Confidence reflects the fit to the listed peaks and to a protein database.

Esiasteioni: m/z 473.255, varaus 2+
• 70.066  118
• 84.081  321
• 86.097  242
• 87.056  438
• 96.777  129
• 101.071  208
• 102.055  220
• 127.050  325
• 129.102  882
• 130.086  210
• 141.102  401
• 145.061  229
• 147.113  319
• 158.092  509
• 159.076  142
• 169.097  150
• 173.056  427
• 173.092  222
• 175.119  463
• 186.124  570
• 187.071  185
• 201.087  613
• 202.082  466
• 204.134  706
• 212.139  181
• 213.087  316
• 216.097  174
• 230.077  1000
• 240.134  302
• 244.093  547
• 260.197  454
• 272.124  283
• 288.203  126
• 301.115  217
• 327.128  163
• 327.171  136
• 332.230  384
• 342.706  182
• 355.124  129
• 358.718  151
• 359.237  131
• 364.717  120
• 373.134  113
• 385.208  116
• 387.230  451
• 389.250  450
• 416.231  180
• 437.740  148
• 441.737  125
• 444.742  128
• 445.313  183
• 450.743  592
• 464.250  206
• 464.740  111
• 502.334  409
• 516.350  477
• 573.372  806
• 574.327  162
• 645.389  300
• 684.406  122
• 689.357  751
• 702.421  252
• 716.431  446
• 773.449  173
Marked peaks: {"147.113": "y_1 +K", "332.230": "y_2 +K[+57.0215]", "445.313": "y_3 +L", "516.350": "y_4 +A", "645.389": "y_5 +E", "716.431": "y_6 +A", "358.718": "y_6^2", "416.231": "y_7^2 +D", "230.077": "b_2 +ND", "301.115": "b_3 +A", "129.102": "y_1-H2O", "130.086": "y_1-NH3", "87.056": "a_1", "202.082": "a_2", "464.250": "parent-H2O^2", "464.740": "parent-NH3^2", "272.124": "internal AEA", "385.208": "internal AEAL", "84.081": "immonium K-NH3", "86.097": "immonium L/I", "102.055": "immonium E"}
Likeliest peptide: NDAEALK[+57.0215]K
Certainty: 0.75
Could also be: something else 0.25
Precursor neutral mass: 944.495 Da

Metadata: Protein digestion was performed with trypsin. Precursors were fragmented using HCD; instrument: Q Exactive.